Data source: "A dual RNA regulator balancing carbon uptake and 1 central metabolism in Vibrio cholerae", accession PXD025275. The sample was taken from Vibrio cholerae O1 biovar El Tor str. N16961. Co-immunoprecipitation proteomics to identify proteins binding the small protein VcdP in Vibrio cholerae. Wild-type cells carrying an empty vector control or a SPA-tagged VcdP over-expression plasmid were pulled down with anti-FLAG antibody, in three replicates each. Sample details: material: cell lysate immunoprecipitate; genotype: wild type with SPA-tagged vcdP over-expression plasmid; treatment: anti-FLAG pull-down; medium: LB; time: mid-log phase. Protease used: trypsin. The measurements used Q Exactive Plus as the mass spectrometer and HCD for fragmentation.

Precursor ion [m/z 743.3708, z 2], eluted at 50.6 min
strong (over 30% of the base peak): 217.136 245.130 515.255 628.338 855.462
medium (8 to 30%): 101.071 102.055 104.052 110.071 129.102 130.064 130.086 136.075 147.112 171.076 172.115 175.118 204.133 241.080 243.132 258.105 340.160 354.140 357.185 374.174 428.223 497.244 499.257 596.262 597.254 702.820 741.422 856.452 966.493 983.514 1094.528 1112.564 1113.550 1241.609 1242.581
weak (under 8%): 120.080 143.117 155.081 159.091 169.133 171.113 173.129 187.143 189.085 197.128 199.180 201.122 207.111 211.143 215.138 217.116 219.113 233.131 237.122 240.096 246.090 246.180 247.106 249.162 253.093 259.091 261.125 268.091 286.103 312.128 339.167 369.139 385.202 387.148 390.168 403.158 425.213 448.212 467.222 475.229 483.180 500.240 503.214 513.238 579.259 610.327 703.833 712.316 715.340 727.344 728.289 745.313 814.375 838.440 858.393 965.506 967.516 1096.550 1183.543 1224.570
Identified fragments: [(147.112, "y(1)"), (204.133, "y(2)"), (357.185, "y(3)"), (428.223, "y(4)"), (515.255, "y(5)"), (628.338, "y(6)"), (741.422, "y(7)"), (855.462, "y(8)"), (983.514, "y(9)"), (1112.564, "y(10)"), (1241.609, "y(11)"), (245.130, "b(2)"), (374.174, "b(3)"), (503.214, "b(4)"), (745.313, "b(6)"), (858.393, "b(7)"), (129.102, "y(1)-H2O"), (130.086, "y(1)-NH3"), (340.160, "y(3)-NH3"), (497.244, "y(5)-H2O"), (610.327, "y(6)-H2O"), (838.440, "y(8)-NH3"), (965.506, "y(9)-H2O"), (966.493, "y(9)-NH3"), (1224.570, "y(11)-NH3"), (728.289, "b(6)-NH3"), (217.136, "a(2)"), (173.129, "int(IS-CO)"), (201.122, "int(IS)"), (215.138, "int(LE-CO)"), (240.096, "int(EQ-H2O)"), (241.080, "int(EE-H2O)"), (243.132, "int(LE)"), (258.105, "int(EQ)"), (259.091, "int(EE)"), (312.128, "int(SAH(+15.99))"), (369.139, "int(EEQ-H2O)"), (387.148, "int(EEQ)"), (425.213, "int(ISAH(+15.99))"), (101.071, "immonium Q"), (102.055, "immonium E"), (104.052, "immonium M"), (110.071, "immonium H")]
Call: MLEEQNLISAH(+15.99)GK
Assignment confidence: fairly high
Formula: C62H104N18O22S; Calculated mass: 1484.7293 Da; Share of listed intensity explained: 68%; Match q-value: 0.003; Taxon: Vibrio cholerae; Measured neutral mass: 1484.727 Da